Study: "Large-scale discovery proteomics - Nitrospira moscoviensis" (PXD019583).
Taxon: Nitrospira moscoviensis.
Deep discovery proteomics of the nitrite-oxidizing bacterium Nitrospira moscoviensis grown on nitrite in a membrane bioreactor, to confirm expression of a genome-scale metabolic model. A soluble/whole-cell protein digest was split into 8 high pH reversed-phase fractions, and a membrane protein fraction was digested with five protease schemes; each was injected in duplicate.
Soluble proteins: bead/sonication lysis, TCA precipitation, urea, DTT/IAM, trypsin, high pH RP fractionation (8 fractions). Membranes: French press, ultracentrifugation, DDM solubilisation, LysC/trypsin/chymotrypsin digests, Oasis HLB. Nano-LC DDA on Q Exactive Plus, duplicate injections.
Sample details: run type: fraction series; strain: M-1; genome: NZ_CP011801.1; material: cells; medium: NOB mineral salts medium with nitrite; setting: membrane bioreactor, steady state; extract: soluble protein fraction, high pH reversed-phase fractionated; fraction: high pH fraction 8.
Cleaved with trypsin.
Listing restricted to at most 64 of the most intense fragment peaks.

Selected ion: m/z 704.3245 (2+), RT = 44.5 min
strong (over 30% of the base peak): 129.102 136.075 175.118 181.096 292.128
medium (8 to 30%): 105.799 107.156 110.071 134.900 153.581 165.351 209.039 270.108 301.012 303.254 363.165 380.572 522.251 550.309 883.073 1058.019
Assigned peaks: imm Y at 136.08 | y1 at 175.12 | b2 at 292.13 | b3 at 363.17
Peptide: YQAMSFDAYRR
Certainty: high, 90%
Calculated monoisotopic mass: 1406.6401 Da | Share of listed intensity explained: 40% | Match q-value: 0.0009 | Protein match: NmrA-like family domain-containing protein 1 (NMRAL, A0A0K2GHQ7) | Species: Nitrospira moscoviensis | Measured neutral mass: 1406.634 Da